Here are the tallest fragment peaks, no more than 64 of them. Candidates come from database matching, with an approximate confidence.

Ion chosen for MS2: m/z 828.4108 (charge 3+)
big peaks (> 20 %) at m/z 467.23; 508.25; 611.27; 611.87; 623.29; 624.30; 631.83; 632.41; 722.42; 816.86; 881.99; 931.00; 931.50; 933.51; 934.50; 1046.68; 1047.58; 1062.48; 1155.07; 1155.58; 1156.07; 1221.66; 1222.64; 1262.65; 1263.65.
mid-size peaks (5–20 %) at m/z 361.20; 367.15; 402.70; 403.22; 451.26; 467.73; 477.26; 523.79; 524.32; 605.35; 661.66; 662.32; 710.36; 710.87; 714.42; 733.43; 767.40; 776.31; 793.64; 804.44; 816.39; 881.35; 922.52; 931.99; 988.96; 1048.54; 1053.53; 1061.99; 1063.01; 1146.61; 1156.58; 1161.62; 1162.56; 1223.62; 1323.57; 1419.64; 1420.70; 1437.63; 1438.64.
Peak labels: 361.20 [y2], 508.25 [y3], 623.29 [y4], 722.42 [y5], 1221.66 [y9], 611.27 [y9++], 1437.63 [y11], 776.31 [y12++], 477.26 [b2], 605.35 [b3], 733.43 [b4], 367.15 [b4++], 804.44 [b5], 403.22 [b5++], 933.51 [b6], 1046.68 [b7], 1161.62 [b8], 1262.65 [b9], 631.83 [b9++], 881.35 [b13++], 931.00 [b14++], 988.96 [b15++], 1062.48 [b16++], 1155.07 [b17++], 1419.64 [y11-H2O], 710.36 [y11-H2O++], 624.30 [y4 isotope], 934.50 [b6 isotope], 1047.58 [b7 isotope], 1162.56 [b8 isotope], 1222.64 [y9 isotope], 1263.65 [b9 isotope]
Top hit: (tmtpro)-TAQQAEIDTPC(cam)ELVDFWR
Estimated probability: 99%
Modified residues: a TMTpro tag on the N-terminus and carbamidomethylation on C11
Chemical formula: C103[13C]7H168N26[15N]2O35S
Monoisotopic mass: 2482.2123 Da
Precursor error: -0.7 ppm
Matched intensity: 54%
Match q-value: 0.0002

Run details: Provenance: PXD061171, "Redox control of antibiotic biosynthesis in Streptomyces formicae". This sample is of Streptomyces formicae origin. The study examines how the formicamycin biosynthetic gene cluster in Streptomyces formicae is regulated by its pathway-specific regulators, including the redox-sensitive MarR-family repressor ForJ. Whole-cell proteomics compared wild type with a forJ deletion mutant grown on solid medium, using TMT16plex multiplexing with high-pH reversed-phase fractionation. Sample details: material: whole-cell biomass; medium: SFM agar; time: 5 days growth. The proteins were cleaved with trypsin. Fragmentation by CID; spectra measured on Orbitrap Eclipse. Fragment m/z values are accurate only to about 0.5.